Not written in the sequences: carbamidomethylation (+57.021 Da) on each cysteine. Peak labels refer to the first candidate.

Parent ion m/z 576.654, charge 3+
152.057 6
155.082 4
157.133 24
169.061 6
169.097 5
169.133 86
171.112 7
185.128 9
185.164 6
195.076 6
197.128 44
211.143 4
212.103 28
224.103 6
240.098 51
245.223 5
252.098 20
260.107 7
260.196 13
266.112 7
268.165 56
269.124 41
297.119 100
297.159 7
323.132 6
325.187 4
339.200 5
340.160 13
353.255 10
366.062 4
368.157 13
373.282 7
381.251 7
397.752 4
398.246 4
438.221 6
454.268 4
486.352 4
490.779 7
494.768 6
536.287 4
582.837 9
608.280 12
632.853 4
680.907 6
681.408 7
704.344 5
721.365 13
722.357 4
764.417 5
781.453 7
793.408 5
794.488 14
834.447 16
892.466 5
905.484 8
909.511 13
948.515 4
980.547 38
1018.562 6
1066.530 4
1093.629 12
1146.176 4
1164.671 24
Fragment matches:
260.196	y2
373.282	y3
794.488	y7
397.752	y7 2+
909.511	y8
980.547	y9
490.779	y9 2+
1093.629	y10
1164.671	y11
582.837	y11 2+
680.907	y13 2+
169.061	b2
240.098	b3
297.119	b4
368.157	b5
212.103	a3
269.124	a4
340.160	a5
268.165	internal APV
325.187	internal GAPV
339.200	internal APVA
381.251	internal PVAI
681.408	y13 2+ iso1
Plausible peptides:
#1 [-18.0106]-EGAGAPVAIADGNHLLLK | 75%
#2 something else | 25%
Measured neutral mass: 1726.940 Da

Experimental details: Biological source: Cupriavidus metallidurans CH34. Cupriavidus metallidurans CH34 and its plasmid-free derivative AE104 were challenged with a toxic metal mix or starved of metals with EDTA and compared with untreated controls. Label-free bottom-up proteomics measured the proteome changes after 3 hours (1.5 cell duplications), in soluble and membrane fractions. Experimental condition: medium: Tris-buffered mineral salt medium with sodium gluconate. Proteins were cut into peptides with trypsin. The measurements used Orbitrap Exploris 480 as the mass spectrometer and HCD for fragmentation.